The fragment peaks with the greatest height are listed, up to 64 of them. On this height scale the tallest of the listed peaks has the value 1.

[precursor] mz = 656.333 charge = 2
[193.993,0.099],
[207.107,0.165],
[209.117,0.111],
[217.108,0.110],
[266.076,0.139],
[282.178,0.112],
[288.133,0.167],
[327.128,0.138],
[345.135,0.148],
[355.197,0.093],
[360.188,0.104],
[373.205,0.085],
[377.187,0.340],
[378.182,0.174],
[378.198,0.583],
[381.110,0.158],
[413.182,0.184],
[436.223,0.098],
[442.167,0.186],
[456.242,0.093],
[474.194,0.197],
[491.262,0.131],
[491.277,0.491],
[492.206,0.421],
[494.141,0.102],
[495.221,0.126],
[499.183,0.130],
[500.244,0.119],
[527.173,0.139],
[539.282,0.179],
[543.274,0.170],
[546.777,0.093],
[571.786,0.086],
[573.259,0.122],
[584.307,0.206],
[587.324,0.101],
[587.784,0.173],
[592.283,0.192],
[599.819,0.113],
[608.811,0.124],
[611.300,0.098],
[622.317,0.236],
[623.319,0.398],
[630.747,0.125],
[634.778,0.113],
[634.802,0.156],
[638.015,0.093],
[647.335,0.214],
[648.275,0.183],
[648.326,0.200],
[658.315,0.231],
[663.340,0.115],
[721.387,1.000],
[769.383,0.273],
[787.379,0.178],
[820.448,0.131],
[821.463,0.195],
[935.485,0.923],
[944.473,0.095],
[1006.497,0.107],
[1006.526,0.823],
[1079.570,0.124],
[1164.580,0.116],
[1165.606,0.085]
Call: FSAADVVMLSGSK [99%]
Theoretical neutral mass: 1310.6540 Da; Share of listed intensity explained: 47%; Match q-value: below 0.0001; From protein: Metacaspase-1 (MCA1, Q08601); Organism: Saccharomyces cerevisiae; Precursor neutral mass: 1310.651 Da
What each peak is: y4 (378.198); y5 (491.277); y6 (622.317); y7 (721.387); y8 (820.448); y9 (935.485); y10 (1006.526); y11 2+ (539.282); y12 (1164.580); b4 (377.187); b5 (492.206); y4-H2O (360.188); b3-H2O (288.133); b5-H2O (474.194); b6-H2O (573.259); prec-H2O 2+ (647.335)

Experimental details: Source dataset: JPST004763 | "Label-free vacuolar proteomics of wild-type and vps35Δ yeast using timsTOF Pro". The origin of the sample is Saccharomyces cerevisiae. Sample conditions: strain: BY4741; material: isolated vacuoles; genotype: vps35 deletion; time: stationary phase. The peptides result from digestion with trypsin. Mass spectrometer: timsTOF Pro.